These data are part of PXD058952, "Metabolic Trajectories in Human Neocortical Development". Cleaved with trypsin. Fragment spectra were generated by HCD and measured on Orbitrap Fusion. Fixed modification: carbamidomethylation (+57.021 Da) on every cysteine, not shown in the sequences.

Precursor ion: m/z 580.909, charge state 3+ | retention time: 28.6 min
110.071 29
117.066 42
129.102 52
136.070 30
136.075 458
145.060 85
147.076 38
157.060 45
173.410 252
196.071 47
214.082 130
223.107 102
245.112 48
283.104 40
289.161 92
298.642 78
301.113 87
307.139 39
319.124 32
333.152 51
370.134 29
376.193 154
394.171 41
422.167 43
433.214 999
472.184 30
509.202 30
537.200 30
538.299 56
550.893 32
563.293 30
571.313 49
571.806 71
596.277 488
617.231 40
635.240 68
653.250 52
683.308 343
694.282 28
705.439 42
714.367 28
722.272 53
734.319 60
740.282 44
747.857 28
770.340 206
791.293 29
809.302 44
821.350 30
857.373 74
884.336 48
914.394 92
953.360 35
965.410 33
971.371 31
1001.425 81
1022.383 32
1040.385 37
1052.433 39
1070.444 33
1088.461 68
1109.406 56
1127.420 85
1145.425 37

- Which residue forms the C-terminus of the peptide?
  Arginine (R).

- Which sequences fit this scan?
  GSSSGGGYSSGSSSYGSGGR
Confidence in the match: high

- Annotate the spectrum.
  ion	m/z
a2	117.066
immonium Y	136.075
b2	145.060
b3-H2O	214.082
y3	289.161
y6^2+	298.642
b4-H2O	301.113
b4	319.124
y7-H2O^2+	333.152
y4	376.193
y5	433.214
y6	596.277
b8-H2O	635.240
b8	653.250
y7	683.308
b9-H2O	722.272
b9	740.282
y8	770.340
b10-H2O	809.302
y9	857.373
b11	884.336
y10	914.394
b12-H2O	953.360
b12	971.371
y11	1001.425
b13-H2O	1040.385
y12-H2O	1070.444
y12	1088.461
b14-H2O	1127.420
b14	1145.425

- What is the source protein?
  Keratin, type II cytoskeletal 2 epidermal (KRT2, P35908), residues 525 to 544.

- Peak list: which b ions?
  b2, b4, b8, b9, b11, b12 and b14.

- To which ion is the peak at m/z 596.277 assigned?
  The peak at m/z 596.277 is assigned to y6, which represents the last 6 residues (YGSGGR), charge 1+.

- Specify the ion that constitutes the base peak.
  The m/z 433.214 peak is y5, meaning the last 5 residues (GSGGR), charge 1+.